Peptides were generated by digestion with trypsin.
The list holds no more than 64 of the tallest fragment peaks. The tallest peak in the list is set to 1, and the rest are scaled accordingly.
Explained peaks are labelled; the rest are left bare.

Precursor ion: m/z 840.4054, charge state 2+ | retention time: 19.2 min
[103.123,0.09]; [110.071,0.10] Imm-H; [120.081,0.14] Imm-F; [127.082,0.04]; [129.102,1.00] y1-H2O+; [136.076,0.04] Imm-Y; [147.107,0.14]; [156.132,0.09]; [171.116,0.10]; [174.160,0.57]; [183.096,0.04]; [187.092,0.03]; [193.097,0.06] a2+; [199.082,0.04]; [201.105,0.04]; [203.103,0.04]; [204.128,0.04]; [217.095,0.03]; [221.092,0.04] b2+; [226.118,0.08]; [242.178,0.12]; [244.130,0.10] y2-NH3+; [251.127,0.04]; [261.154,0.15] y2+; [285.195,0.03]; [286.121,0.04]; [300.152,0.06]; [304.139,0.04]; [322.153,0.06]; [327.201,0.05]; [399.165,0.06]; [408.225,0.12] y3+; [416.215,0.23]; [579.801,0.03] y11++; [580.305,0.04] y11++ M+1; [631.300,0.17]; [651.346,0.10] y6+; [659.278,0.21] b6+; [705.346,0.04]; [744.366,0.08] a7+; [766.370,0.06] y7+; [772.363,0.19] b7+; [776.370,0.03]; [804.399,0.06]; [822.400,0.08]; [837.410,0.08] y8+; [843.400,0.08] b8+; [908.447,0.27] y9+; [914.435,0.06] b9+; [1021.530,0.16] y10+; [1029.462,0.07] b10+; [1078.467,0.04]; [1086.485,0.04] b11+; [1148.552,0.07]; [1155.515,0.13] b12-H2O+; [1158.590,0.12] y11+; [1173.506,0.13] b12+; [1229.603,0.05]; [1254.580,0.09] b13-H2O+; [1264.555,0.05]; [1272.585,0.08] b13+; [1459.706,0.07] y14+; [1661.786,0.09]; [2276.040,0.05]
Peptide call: GYETAHIAADGSVFNK
Confidence in the match: possible
Could also be: GYTEAHIAADGSVFNK (unlikely)
Different peptides fit this precursor.
Precursor neutral mass: 1678.796 Da